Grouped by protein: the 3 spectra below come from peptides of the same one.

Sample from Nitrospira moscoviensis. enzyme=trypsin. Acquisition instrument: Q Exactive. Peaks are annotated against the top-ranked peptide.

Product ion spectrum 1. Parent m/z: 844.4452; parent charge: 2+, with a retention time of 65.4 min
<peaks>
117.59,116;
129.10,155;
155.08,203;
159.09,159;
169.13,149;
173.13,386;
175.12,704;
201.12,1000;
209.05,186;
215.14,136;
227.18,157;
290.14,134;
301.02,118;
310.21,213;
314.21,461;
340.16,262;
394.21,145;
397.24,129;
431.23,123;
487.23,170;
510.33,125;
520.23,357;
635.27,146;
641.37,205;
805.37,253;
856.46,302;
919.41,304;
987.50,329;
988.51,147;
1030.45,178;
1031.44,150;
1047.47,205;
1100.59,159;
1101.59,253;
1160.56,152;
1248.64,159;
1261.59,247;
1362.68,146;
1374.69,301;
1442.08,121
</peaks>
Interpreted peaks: 175.12 -> y1, 290.14 -> y2, 520.23 -> y4, 635.27 -> y5, 805.37 -> y7, 919.41 -> y8, 1047.47 -> y9, 1160.56 -> y10, 1261.59 -> y11, 1374.69 -> y12, 201.12 -> b2, 314.21 -> b3, 1030.45 -> y9-NH3, 510.33 -> b5-H2O, 173.13 -> a2, 215.14 -> LT internal, 227.18 -> IL internal
Ranking:
1) TVILTLQNGIDTEDR (99%)
Likely also present: VPGANFLMSQPIQQR (2+, m/z 843.44): 431.23 -> y3, 641.37 -> y5, 856.46 -> y7, 987.50 -> y8, 1100.59 -> y9

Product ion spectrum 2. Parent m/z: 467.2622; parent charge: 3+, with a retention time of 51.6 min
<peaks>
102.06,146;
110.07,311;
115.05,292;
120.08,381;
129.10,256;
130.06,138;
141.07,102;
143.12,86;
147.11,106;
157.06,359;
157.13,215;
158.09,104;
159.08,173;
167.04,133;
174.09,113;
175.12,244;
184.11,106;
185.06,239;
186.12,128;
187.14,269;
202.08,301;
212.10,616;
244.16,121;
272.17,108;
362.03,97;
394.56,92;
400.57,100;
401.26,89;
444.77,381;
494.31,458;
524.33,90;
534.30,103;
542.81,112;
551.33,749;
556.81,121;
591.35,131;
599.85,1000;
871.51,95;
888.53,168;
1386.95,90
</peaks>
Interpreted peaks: 175.12 -> y1, 272.17 -> y2, 401.26 -> y6^2, 888.53 -> y7, 444.77 -> y7^2, 494.31 -> y8^2, 551.33 -> y9^2, 599.85 -> y10^2, 202.08 -> b2, 158.09 -> y1-NH3, 524.33 -> y4-NH3, 871.51 -> y7-NH3, 542.81 -> y9-NH3^2, 185.06 -> b2-NH3, 174.09 -> a2, 184.11 -> NP-CO internal, 212.10 -> NP internal, 120.08 -> imm F
Ranking:
1) SNPNVSFLLRPR (99%)

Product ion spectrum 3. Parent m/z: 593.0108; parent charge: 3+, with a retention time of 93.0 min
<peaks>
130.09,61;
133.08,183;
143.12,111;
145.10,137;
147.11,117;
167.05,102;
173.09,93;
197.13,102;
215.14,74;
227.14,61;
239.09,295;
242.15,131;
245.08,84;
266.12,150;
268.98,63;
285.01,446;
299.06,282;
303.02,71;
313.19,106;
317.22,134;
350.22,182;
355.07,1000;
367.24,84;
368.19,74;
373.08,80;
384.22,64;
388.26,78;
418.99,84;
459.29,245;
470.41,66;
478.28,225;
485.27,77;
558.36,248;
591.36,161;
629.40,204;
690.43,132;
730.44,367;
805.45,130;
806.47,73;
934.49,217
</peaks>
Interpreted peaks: 147.11 -> y1, 317.22 -> y3, 388.26 -> y4, 459.29 -> y5, 558.36 -> y6, 629.40 -> y7, 730.44 -> y8, 350.22 -> b3, 478.28 -> b4, 591.36 -> b5, 690.43 -> b6, 805.45 -> b7, 934.49 -> b8, 130.09 -> y1-NH3, 242.15 -> AVA internal, 313.19 -> AVAA internal
Ranking:
1) VIHQIVDEITAVAAAVK (99%)

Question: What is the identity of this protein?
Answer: 2-dehydropantoate 2-reductase (NITMOv2_2466, A0A0K2GDD7).

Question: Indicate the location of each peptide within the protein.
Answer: SNPNVSFLLRPR (23-34), TVILTLQNGIDTEDR (96-110), VIHQIVDEITAVAAAVK (215-231).

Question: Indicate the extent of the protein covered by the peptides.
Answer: 44 of 450 residues, which is 10%.